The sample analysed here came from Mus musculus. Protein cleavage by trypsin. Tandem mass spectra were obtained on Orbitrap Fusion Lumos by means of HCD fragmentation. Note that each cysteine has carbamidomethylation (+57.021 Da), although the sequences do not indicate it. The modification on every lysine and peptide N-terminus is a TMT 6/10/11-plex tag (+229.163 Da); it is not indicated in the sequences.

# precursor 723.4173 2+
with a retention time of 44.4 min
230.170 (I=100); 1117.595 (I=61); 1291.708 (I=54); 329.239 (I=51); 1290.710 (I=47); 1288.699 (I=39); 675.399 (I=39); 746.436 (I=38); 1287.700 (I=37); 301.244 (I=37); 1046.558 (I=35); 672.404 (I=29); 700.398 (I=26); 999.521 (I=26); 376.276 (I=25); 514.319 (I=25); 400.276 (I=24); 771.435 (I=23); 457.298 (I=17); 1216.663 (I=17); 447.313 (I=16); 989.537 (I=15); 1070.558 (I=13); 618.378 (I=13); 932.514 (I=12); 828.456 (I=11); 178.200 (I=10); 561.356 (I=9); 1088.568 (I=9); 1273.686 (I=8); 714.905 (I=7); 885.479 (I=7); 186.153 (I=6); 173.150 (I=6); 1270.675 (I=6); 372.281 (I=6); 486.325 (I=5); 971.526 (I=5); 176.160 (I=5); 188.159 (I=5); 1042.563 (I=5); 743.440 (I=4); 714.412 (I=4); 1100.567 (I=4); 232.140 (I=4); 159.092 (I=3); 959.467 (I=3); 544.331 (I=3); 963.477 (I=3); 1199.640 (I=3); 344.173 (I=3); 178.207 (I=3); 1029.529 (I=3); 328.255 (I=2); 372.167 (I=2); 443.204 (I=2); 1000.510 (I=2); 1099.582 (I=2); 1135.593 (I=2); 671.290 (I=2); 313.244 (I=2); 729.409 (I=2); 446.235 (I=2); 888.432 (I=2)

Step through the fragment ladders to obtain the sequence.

The precursor at m/z 723.4173 with charge 2+ has a neutral mass of 1444.820 Da.

y ladder from the C-terminus, baseline water + proton = 19.018:
y1 376.276: +357.258 = K(+229.16)
y2 447.313: +71.037 = A
y3 561.356: +114.043 = N
y4 618.378: +57.022 = G
y5 675.399: +57.021 = G
y6 746.436: +71.037 = A
y7 932.514: +186.078 = W
y8 989.537: +57.023 = G
y9 1046.558: +57.021 = G
y10 1117.595: +71.037 = A
Final y -> MH+: 328.23 = V with the terminal +229.16

b series (read from the N-terminus; start 1.007, a proton):
b1 329.239: +328.232 = V with the terminal +229.16
b2 400.276: +71.037 = A
b3 457.298: +57.022 = G
b4 514.319: +57.021 = G
b5 700.398: +186.079 = W
b6 771.435: +71.037 = A
b7 828.456: +57.021 = G
b8 885.479: +57.023 = G
b9 999.521: +114.042 = N
b10 1070.558: +71.037 = A
Subtract the last b ion from the whole peptide (MH+, less water): 357.26 = K(+229.16)

VAGGWAGGNAK is the matched peptide, and its calculated mass is 1444.819 Da.

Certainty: secure
What each peak is: 159.092 -> imm(W), 230.170 -> cleaved tag, 301.244 -> a1, 329.239 -> b1, 372.167 -> internal AGGW, 372.281 -> a2, 376.276 -> y1, 400.276 -> b2, 447.313 -> y2, 457.298 -> b3, 486.325 -> a4, 514.319 -> b4, 544.331 -> y3-NH3, 561.356 -> y3, 618.378 -> y4, 672.404 -> a5, 675.399 -> y5, 700.398 -> b5, 714.412 -> parent-H2O^2, 714.905 -> parent-NH3^2, 729.409 -> y6-NH3, 743.440 -> a6, 746.436 -> y6, 771.435 -> b6, 828.456 -> b7, 885.479 -> b8, 932.514 -> y7, 971.526 -> a9, 989.537 -> y8, 999.521 -> b9, 1029.529 -> y9-NH3, 1042.563 -> a10, 1046.558 -> y9, 1070.558 -> b10, 1100.567 -> y10-NH3, 1117.595 -> y10